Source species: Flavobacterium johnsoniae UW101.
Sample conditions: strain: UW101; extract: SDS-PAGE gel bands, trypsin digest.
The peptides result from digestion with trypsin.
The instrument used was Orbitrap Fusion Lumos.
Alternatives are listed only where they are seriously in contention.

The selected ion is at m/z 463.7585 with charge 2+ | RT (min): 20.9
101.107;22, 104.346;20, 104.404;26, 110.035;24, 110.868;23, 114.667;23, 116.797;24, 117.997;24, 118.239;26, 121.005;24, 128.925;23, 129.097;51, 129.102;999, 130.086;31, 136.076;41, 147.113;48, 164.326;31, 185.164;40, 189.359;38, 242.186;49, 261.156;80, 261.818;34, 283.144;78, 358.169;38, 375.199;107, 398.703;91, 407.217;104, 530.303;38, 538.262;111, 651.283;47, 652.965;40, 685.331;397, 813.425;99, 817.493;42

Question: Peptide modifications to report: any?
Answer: No.

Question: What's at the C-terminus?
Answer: Lysine (K).

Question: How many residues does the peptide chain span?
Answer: Peptide length = 7 residues.

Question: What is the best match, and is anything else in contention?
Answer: IKFYNNK (very strong, 99%)

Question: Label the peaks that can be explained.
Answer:
101.107: imm. K
129.102: y1-H2O+
130.086: y1-NH3+
136.076: imm. Y
147.113: y1+
242.186: b2+
261.156: y2+
358.169: y3-NH3+
375.199: y3+
398.703: y6-NH3++
407.217: y6++
538.262: y4+
685.331: y5+
813.425: y6+

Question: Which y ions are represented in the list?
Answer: y1, y2, y3, y4, y5 and y6.